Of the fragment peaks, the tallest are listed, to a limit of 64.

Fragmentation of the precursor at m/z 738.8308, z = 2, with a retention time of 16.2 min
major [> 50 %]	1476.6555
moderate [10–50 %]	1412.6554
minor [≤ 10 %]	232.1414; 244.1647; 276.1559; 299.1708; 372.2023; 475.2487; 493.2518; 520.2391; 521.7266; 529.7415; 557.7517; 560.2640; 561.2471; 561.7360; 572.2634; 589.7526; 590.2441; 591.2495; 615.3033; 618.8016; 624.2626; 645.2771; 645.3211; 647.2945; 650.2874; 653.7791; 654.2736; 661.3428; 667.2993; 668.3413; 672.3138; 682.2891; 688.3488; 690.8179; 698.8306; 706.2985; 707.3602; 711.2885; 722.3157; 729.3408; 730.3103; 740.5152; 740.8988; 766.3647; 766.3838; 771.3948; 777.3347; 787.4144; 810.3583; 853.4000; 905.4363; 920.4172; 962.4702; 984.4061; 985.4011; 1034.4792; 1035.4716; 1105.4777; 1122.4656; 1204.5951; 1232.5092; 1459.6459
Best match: IGQGHC(pam)VSGM(ox)GMGR - toss-up, 55% or IGQGHC(pam)VSGMGM(ox)GR - toss-up, 40%
Protein: Fibrillin-1 (FBN1, P35555)
Protein positions: 2681-2694
Species: Homo sapiens
Neutral mass: 1475.647 Da
Marked peaks under the best match: y2 232.1414, y6 624.2626, y7 711.2885, y8 810.3583, y9 984.4061, y10++ 561.2471, y11++ 589.7526, y12++ 653.7791, y13++ 682.2891, b3 299.1708, b5 493.2518, b6 667.2993, b7 766.3647, b8 853.4000, b11++ 557.7517, y6-CH4SO 560.2640, y7-CH4SO 647.2945, y13-CH4SO++ 650.2874, b5-H2O 475.2487, precursor-NH3++ 730.3103, precursor 1476.6555

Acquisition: The sample under study is from Homo sapiens. Recorded for this sample: material: cerebral cortex; clinical group: Alzheimer disease; extract: sarkosyl-insoluble fraction. Digestion: trypsin. The instrument in this experiment was timsTOF Pro.